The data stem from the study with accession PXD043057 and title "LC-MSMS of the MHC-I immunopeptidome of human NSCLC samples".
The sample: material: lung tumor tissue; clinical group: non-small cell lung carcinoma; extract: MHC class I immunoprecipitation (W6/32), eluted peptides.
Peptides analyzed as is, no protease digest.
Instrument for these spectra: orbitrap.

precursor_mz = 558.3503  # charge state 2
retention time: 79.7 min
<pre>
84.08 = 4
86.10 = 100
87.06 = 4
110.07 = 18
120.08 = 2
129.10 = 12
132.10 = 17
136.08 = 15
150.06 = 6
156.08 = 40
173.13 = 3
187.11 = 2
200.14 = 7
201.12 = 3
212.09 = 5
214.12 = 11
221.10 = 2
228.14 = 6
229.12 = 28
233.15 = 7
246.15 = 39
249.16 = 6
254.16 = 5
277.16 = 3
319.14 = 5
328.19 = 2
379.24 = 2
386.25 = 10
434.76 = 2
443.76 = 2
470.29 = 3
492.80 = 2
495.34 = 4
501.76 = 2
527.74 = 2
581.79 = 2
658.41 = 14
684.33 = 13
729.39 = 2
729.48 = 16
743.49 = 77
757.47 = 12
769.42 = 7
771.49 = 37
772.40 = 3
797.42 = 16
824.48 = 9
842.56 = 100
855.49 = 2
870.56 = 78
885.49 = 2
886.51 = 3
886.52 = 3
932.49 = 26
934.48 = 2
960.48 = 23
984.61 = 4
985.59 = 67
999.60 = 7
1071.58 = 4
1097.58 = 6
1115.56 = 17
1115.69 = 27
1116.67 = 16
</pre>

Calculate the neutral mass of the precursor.
(m/z − 1.00728) × 2 = 1114.686 Da.

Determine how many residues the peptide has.
It contains 9 residues.

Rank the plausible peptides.
1. RPKLYIVNL (confidence 99%)

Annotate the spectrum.
y1 +L 132.10
y2 +N 246.15
b2 +RP 254.16
b4 +KL 495.34
b5 +Y 658.41
b6 +I 771.49
b6^2 386.25
b7 +V 870.56
b8 +N 984.61
b8^2 492.80
y2-H2O 228.14
y2-NH3 229.12
y3-NH3 328.19
a6 743.49
a7 842.56
p 1115.69
K-NH3 immonium 84.08
L/I immonium 86.10
N immonium 87.06
Y immonium 136.08